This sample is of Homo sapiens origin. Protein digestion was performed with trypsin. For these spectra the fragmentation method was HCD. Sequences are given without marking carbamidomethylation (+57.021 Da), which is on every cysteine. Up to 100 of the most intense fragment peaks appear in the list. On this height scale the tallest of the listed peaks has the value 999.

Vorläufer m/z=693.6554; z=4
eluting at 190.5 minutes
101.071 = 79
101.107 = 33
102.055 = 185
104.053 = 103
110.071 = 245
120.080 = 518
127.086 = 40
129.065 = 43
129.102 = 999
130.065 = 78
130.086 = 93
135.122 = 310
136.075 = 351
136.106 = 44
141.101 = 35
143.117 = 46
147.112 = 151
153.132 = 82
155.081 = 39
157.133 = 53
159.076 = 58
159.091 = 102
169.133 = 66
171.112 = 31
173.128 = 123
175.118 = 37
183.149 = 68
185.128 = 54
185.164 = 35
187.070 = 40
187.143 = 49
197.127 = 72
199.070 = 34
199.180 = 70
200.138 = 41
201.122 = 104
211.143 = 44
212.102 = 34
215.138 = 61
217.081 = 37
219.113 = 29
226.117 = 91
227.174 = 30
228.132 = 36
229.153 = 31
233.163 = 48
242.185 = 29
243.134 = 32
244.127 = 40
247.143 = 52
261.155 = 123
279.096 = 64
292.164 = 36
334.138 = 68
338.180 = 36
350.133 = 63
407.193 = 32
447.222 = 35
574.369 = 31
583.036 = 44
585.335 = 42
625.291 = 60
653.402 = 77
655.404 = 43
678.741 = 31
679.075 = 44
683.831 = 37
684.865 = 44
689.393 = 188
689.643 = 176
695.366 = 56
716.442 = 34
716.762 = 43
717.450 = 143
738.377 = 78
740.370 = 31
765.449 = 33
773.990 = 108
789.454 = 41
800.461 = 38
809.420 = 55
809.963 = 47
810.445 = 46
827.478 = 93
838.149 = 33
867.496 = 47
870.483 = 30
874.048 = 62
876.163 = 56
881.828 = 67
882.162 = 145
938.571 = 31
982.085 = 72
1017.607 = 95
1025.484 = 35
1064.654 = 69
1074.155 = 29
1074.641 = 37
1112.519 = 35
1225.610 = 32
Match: KYDAFLASESLIKQIPRILGPGLNK [0.90]
Mods: none; Molecular formula: C128H211N33O35; Calculated mass: 2770.5745 Da; Intensity explained: 58%; Bond coverage: 17 of 24; Order not fixed by the main ion series: Q14-I15, P16-L19, G20-L23
Peaks accounted for:
147.11  y1
261.16  y2
585.34  y6
1064.65  y10
653.40  y12^2+
717.45  y13^2+
773.99  y14^2+
874.05  y16^2+
583.04  y16^3+
938.57  y17^2+
982.09  y18^2+
1017.61  y19^2+
678.74  y19^3+
1074.16  y20^2+
716.44  y20^3+
765.45  y21^3+
827.48  y23^3+
881.83  y24^3+
292.16  b2
407.19  b3
625.29  b5
738.38  b6
809.42  b7
1025.48  b9
1112.52  b10
1225.61  b11
129.10  y1-H2O
130.09  y1-NH3
244.13  y2-NH3
101.11  a1
689.39  precursor-NH3^4+
212.10  int. GPG
334.14  int. DAF
350.13  int. YDA
447.22  int. DAFL
101.07  Imm-Q
102.06  Imm-E
120.08  Imm-F
136.08  Imm-Y
679.08  y19^3+ isotope
689.64  precursor-NH3^4+ isotope
882.16  y24^3+ isotope